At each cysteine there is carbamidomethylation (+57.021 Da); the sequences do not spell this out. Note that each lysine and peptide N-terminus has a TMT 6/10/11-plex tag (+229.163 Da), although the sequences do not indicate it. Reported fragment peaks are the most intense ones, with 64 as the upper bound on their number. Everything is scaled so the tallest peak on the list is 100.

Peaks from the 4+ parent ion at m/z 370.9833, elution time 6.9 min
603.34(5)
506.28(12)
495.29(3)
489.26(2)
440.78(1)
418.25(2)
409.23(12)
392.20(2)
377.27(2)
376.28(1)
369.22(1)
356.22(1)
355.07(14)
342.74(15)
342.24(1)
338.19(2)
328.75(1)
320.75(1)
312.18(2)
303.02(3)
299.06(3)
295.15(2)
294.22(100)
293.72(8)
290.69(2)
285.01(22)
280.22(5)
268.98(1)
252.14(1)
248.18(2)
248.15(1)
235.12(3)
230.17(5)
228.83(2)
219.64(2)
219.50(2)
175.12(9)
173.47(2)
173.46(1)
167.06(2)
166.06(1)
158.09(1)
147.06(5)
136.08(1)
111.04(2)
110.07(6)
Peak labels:
- y(1), 175.12
- y(2), 312.18
- y(3), 409.23
- y(4), 506.28
- y(5), 603.34
- b(1)++, 294.22
- b(2)++, 342.74
- y(1)-NH3, 158.09
- y(2)-NH3, 295.15
- y(3)-NH3, 392.20
- y(4)-NH3, 489.26
- PH internal, 235.12
- immonium H, 110.07
- intact tag, 230.17
What it could be:
#1 KPPPPPPHR [high, 99%]
PTMs: only the fixed ones
Formula: C64[13C]8H115N17[15N]2O14
Calculated monoisotopic mass: 1479.9080 Da
Cleavages seen: 7 of 8
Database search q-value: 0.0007
From protein: Uncharacterized protein (CTHT_0044550, G0S949)
Position in protein: 222-230
Observed mass: 1479.904 Da

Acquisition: Organism: Thermochaetoides thermophila. Sample conditions: strain: CGMCC 3.17990; material: mycelium; medium: CCM medium; time: 3 days growth; temperature: 30, 50 and 55 °C mixed in one TMT set; fraction: 13. Enzyme used for proteolysis: trypsin. Tandem mass spectra were obtained on Q Exactive Plus by means of HCD fragmentation.